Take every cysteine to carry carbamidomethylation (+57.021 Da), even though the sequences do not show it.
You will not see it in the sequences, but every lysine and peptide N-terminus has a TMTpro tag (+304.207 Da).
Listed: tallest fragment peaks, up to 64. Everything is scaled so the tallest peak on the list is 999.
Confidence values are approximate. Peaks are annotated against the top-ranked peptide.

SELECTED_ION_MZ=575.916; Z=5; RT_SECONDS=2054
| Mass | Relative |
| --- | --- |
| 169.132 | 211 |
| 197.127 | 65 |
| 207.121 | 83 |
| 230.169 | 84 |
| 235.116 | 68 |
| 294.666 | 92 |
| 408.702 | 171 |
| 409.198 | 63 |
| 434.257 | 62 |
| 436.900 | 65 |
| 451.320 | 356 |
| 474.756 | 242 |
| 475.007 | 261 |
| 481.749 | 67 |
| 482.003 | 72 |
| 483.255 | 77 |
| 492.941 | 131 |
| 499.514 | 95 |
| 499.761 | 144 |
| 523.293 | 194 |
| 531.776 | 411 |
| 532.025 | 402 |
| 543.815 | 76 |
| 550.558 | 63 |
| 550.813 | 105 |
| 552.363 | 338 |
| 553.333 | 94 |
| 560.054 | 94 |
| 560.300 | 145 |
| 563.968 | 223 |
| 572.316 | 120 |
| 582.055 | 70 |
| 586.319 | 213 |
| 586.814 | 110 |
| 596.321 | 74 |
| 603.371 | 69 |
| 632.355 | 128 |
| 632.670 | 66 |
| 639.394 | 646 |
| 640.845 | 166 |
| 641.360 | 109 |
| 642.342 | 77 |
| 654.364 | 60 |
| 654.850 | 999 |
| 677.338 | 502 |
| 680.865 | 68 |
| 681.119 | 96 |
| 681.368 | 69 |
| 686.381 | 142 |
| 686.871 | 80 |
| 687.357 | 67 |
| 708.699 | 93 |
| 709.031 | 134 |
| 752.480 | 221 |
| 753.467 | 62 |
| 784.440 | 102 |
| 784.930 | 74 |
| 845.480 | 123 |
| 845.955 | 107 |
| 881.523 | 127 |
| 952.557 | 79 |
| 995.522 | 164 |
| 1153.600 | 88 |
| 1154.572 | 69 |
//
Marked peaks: y1 +K = 451.32 | y2 +T = 552.36 | y3 +S = 639.39 | y4 +I = 752.48 | y5 +E = 881.52 | y6 +A = 952.56 | y10(2+) = 686.38 | y12(2+) +PV = 784.44 | y12(3+) = 523.29 | b1 +E = 434.26 | b3 +QD = 677.34 | b7(2+) = 586.32 | b8(2+) +H = 654.85 | b8(3+) = 436.90 | b12(3+) = 563.97 | b13(3+) +P = 596.32 | b16(3+) +HAE = 708.70 | y9-NH3(2+) = 642.34 | b18-H2O(2+) = 1153.60 | precursor-H2O(5+) = 572.32 | internal PV-CO = 169.13 | internal PV = 197.13 | internal HP-CO = 207.12 | internal HP = 235.12 | b16(3+) iso1 = 709.03
First choice: EQDQRPLHPVANPHAEISTK (0.99)
Modifications: only the fixed ones
Intensity explained: 53%
Cleavages seen: 13 of 19
Organism: Homo sapiens
Neutral mass: 2874.544 Da
Residues the ladder does not order: Q2-D3, Q4-L7, P9-V10, A11-N12

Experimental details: The study covers Homo sapiens and Bos taurus. Sample conditions: strain: Expi293; material: cell line tryptic peptides; treatment: Tris quench. Protein cleavage by trypsin. The measurements used Orbitrap Ascend as the mass spectrometer and HCD for fragmentation.